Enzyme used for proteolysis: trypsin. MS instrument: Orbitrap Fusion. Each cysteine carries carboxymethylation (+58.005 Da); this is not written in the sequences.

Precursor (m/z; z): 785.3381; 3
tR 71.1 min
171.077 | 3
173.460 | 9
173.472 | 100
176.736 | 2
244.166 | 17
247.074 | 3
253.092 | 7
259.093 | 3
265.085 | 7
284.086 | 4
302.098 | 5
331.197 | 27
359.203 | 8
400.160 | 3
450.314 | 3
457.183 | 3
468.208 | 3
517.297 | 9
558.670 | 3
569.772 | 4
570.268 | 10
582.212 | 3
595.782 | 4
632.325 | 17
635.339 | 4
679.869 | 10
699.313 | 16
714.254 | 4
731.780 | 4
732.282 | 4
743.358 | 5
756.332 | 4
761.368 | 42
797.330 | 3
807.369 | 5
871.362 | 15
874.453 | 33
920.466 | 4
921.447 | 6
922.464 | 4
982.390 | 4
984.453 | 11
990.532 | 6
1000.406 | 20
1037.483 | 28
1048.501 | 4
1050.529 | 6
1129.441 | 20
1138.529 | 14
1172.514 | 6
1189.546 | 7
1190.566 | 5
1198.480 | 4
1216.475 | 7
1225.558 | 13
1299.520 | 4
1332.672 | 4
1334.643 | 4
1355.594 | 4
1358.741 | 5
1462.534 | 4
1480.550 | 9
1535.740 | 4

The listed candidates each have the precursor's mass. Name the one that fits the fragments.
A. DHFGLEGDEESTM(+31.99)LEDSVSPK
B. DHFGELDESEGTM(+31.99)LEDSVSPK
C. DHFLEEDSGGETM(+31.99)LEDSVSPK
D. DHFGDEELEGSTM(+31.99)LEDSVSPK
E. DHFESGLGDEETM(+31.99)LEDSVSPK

A, that is, DHFGLEGDEESTM(+31.99)LEDSVSPK. For the b and y ions, the match counts are 22 for A, 16 for B, 14 for C, 17 for D and 15 for E.

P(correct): 90%
Fragment ions: 244.166 -> y2 | 331.197 -> y3 | 517.297 -> y5 | 632.325 -> y6 | 761.368 -> y7 | 874.453 -> y8 | 1037.483 -> y9 | 1138.529 -> y10 | 569.772 -> y10++ | 1225.558 -> y11 | 253.092 -> b2 | 400.160 -> b3 | 457.183 -> b4 | 570.268 -> b5 | 699.313 -> b6 | 756.332 -> b7 | 871.362 -> b8 | 1000.406 -> b9 | 1129.441 -> b10 | 1216.475 -> b11 | 1480.550 -> b13 | 797.330 -> b14++ | 743.358 -> y7-H2O | 982.390 -> b9-H2O | 1198.480 -> b11-H2O | 1299.520 -> b12-H2O | 1462.534 -> b13-H2O | 731.780 -> b13-H2O++ | 247.074 -> int. TM(+31.99)-H2O | 259.093 -> int. EE | 265.085 -> int. TM(+31.99) | 284.086 -> int. EGD-H2O | 302.098 -> int. EGD | 732.282 -> b13-H2O++ isotope